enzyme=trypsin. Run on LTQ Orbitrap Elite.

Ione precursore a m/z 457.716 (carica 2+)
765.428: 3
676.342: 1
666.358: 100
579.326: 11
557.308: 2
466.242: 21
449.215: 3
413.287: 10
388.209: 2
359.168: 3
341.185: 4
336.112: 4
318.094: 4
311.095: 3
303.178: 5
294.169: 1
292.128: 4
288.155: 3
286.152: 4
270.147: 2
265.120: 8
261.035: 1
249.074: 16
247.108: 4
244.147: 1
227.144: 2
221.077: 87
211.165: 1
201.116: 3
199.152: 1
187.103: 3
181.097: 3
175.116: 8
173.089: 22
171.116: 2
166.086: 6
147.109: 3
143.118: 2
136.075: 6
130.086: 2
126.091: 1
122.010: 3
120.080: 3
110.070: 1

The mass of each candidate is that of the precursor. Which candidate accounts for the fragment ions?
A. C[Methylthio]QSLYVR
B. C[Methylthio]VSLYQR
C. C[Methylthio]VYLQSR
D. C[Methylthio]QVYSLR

B, i.e. C[Methylthio]VSLYQR.

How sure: 0.99
Ion assignments: 666.358: y5 | 221.077: a2 | 466.242: y3 | 249.074: b2 | 579.326: y4 | 175.116: y1 | 136.075: imm Y | 303.178: y2 | 292.128: int. YQ | 318.094: b3-18 | 286.152: y2-17 | 765.428: y6 | 449.215: y3-17 | 122.010: a1